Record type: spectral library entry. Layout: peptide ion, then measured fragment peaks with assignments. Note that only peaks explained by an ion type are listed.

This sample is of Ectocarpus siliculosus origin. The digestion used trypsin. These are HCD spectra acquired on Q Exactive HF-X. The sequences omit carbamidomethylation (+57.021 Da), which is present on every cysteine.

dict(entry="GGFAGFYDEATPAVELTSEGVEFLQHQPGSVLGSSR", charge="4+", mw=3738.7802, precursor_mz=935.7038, mz_values=[1512.661,1383.608,1312.675,1304.148,1284.565,1179.092,1124.584,1116.461,1114.579,1098.441,1068.522,1058.025,1049.509,1007.502,998.994,987.524,964.493,963.987,955.470,899.468,862.426,859.466,821.421,757.386,756.886,700.307,562.791,537.243,519.290,509.248,406.204,397.210,300.156,270.145,268.166,262.119], intensity_values=[229,156,184,96,249,247,252,395,356,222,121,854,148,614,93,408,324,245,158,702,139,1000,339,139,123,100,97,210,122,177,165,284,125,124,129,229], ann=["b_15","b_14","y_25(2+)","y_25-17(2+)","b_13","y_22(2+)","y_11","b_11","y_21(2+)","b_11-18","y_30(3+)","y_20(2+)","y_20-17(2+)","y_19(2+)","y_19-17(2+)","y_10","y_18(2+) iso1","y_18(2+)","y_18-17(2+)","y_17(2+)","y_16-17(2+)","y_9","y_15(2+)","y_14(2+) iso1","y_14(2+)","b_7","y_11(2+)","b_6","y_5","a_6","y_4","internal-PAVE","internal-AVE","internal-ATP","internal-PAV","b_3"])
Match confidence: 0.99

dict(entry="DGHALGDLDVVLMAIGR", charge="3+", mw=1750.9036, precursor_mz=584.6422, mz_values=[1205.615,1092.536,993.462,894.394,876.378,858.518,779.372,759.455,666.286,660.386,551.258,547.303,546.770,497.237,494.236,466.241,447.700,416.262,381.151,345.224,328.196,316.170,310.115,245.132,232.141,229.119,217.136,215.116,213.160,203.085,201.124,199.145,185.165,185.129,175.119,171.149,171.113,158.093,157.134,143.118], intensity_values=[32,191,483,829,42,44,135,409,191,1000,62,896,47,89,169,34,185,571,197,215,43,55,92,55,124,97,85,44,76,44,61,35,171,89,199,44,34,46,90,44], ann=["b_12","b_11","b_10","b_9","b_9-18","y_8","b_8","y_7","b_7","y_6","b_6","y_5","b_11(2+)","b_10(2+)","b_5","a_5","b_9(2+)","y_4","b_4","y_3","y_3-17","internal-LMA","b_3","internal-LM","y_2","internal-DL","internal-LM-28","y_2-17","internal-VL","internal-MA","internal-DL-28","internal-VV","internal-VL-28","internal-AL","y_1","internal-VV-28","internal-LG","y_1-17","internal-AL-28","internal-LG-28"])
Match confidence: 0.99